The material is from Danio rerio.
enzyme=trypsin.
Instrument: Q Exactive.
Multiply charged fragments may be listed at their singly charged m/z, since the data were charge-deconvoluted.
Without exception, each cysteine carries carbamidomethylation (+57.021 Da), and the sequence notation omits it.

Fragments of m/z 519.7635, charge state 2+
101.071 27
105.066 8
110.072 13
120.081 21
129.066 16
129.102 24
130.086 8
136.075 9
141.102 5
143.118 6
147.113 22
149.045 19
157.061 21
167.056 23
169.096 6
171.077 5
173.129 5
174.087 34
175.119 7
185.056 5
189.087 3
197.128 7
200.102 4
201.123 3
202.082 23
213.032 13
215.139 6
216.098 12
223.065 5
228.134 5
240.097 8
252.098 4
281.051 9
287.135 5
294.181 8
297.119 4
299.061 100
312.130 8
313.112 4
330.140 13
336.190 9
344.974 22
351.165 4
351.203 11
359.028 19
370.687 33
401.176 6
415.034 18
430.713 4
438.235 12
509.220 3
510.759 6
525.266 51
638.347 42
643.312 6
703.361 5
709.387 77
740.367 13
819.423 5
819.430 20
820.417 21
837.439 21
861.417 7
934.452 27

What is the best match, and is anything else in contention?
NSQALSSGFK, probability 99%

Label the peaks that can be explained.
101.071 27 immonium Q
105.066 8 unassigned
110.072 13 unassigned
120.081 21 immonium F
129.066 16 unassigned
129.102 24 y_1-H2O
130.086 8 y_1-NH3
136.075 9 unassigned
141.102 5 unassigned
143.118 6 unassigned
147.113 22 y_1
149.045 19 unassigned
157.061 21 unassigned
167.056 23 unassigned
169.096 6 unassigned
171.077 5 unassigned
173.129 5 int(LS-CO)
174.087 34 a_2
175.119 7 unassigned
185.056 5 b_2-NH3
189.087 3 unassigned
197.128 7 unassigned
200.102 4 int(QA)
201.123 3 int(LS)
202.082 23 b_2
213.032 13 unassigned
215.139 6 unassigned
216.098 12 int(SQ)
223.065 5 unassigned
228.134 5 unassigned
240.097 8 unassigned
252.098 4 unassigned
281.051 9 unassigned
287.135 5 int(SQA)
294.181 8 y_2
297.119 4 unassigned
299.061 100 unassigned
312.130 8 b_3-H2O
313.112 4 b_3-NH3
330.140 13 b_3
336.190 9 unassigned
344.974 22 unassigned
351.165 4 unassigned
351.203 11 y_3
359.028 19 unassigned
370.687 33 unassigned
401.176 6 b_4
415.034 18 unassigned
430.713 4 unassigned
438.235 12 y_4
509.220 3 unassigned
510.759 6 p-H2O^2
525.266 51 y_5
638.347 42 y_6
643.312 6 unassigned
703.361 5 unassigned
709.387 77 y_7
740.367 13 unassigned
819.423 5 unassigned
819.430 20 y_8-H2O
820.417 21 y_8-NH3
837.439 21 y_8
861.417 7 unassigned
934.452 27 unassigned

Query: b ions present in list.
b2, b3 and b4.

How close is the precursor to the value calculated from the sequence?
Calculated m/z 519.7644 implies an error of -1.7 ppm.